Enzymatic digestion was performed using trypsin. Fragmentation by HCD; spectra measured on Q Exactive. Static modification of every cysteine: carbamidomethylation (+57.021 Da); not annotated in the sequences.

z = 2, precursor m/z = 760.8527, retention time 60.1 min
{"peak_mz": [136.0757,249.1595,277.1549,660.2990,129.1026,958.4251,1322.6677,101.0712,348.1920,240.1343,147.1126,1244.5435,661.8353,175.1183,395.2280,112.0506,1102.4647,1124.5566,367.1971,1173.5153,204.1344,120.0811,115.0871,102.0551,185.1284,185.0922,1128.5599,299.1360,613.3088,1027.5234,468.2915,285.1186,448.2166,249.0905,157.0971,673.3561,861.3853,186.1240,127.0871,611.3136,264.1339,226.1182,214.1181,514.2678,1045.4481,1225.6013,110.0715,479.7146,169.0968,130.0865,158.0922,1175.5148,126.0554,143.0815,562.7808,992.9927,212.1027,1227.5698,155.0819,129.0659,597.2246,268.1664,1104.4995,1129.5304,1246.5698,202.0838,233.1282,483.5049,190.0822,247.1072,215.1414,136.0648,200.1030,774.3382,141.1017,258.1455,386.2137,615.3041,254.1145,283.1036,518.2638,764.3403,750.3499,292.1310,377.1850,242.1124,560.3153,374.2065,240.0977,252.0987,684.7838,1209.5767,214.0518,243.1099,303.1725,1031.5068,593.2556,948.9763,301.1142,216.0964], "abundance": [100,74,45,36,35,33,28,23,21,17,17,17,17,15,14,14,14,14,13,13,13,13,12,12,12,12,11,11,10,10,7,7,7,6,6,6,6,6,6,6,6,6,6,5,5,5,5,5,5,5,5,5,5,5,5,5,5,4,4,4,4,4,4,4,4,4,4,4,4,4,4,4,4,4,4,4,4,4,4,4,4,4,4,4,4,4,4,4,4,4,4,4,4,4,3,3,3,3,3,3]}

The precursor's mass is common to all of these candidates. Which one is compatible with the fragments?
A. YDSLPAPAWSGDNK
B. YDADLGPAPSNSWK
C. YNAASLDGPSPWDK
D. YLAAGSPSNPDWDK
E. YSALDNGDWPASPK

YLAAGSPSNPDWDK (D). b and y ion matches: 1 for A, 1 for B, 2 for C, 13 for D and 1 for E.

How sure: 0.99
Peak annotations: 101.0712 [internal-AG-CO], 115.0871 [internal-AA-CO], 129.0659 [internal-AG], 129.1026 [y1-H2O], 130.0865 [y1-NH3], 136.0757 [imm. Y], 143.0815 [internal-AA], 147.1126 [y1], 157.0971 [internal-SP-CO], 185.0922 [internal-SP], 185.1284 [internal-LA], 200.1030 [internal-AAG], 202.0838 [internal-SN], 212.1027 [internal-NP], 216.0964 [internal-AGS], 242.1124 [internal-GSP], 249.1595 [a2], 277.1549 [b2], 299.1360 [internal-PSN], 348.1920 [b3], 448.2166 [y3], 479.7146 [y8²⁺], 660.2990 [y5], 774.3382 [y6], 861.3853 [y7], 958.4251 [y8], 1045.4481 [y9], 1102.4647 [y10], 1173.5153 [y11], 1244.5435 [y12]